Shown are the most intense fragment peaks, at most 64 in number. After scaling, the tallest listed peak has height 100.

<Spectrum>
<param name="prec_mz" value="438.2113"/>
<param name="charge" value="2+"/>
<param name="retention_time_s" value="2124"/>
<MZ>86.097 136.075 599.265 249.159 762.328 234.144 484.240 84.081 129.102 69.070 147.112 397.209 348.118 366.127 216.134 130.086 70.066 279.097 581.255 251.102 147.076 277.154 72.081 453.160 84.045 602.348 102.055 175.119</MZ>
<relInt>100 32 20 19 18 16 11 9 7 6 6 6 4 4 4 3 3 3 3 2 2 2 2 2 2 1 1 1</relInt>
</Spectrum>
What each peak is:
L/I immonium 86.097
Y immonium 136.075
y5+ 599.265
a2+ 249.159
y6+ 762.328
y2+ 234.144
y4+ 484.240
K-NH3 immonium 84.081
y1-H2O+ 129.102
y1+ 147.112
y3+ 397.209
int YDS-H2O 348.118
int YDS 366.127
y2-H2O+ 216.134
y1-NH3+ 130.086
int YD 279.097
y5-H2O+ 581.255
int SY 251.102
b2+ 277.154
int DSYS 453.160
Candidates, best first:
1) IYDSYSK	near certain
Mass error: +0.9 ppm; Share of listed intensity explained: 94%; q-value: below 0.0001; Neutral mass: 874.408 Da; Order not fixed by the main ion series: none

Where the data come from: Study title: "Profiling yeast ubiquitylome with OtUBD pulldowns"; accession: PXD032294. Material from Saccharomyces cerevisiae was analysed. Recorded for this sample: material: whole cell lysate, affinity pulldown eluate; medium: YPD; time: mid-exponential phase. The proteins were cleaved with trypsin. The measurements were made on Q Exactive.